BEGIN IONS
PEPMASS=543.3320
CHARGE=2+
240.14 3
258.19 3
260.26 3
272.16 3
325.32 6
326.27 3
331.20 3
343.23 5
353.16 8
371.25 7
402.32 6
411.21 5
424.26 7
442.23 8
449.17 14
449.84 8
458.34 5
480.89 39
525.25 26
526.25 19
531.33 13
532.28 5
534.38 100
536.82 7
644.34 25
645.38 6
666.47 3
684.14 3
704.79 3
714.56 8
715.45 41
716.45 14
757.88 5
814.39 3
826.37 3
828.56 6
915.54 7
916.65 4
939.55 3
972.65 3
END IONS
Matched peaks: 534.38 -> precursor-H2O++, 715.45 -> y7, 644.34 -> y6, 716.45 -> y7 M+1, 531.33 -> y5, 442.23 -> b5, 353.16 -> b4-H2O, 424.26 -> b5-H2O, 371.25 -> b4, 915.54 -> y9, 402.32 -> y4, 645.38 -> y6 M+1, 828.56 -> y8, 343.23 -> a4, 458.34 -> y9++, 532.28 -> y5 M+1, 916.65 -> y9 M+1, 240.14 -> b3-H2O, 666.47 -> b7-H2O, 258.19 -> b3, 939.55 -> b10, 331.20 -> y3, 826.37 -> b9, 972.65 -> y10, 260.26 -> y2
Shortlist:
1. LGSIAIQ(deam)AALK [0.99]
Chemical formula: C49H88N12O15; Mass error: +0.2 ppm; Matched intensity: 66%

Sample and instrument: The sample is from Arabidopsis thaliana. Digested with trypsin. MS used: LTQ Orbitrap Velos. Expect fragment mass errors of up to 0.5 m/z.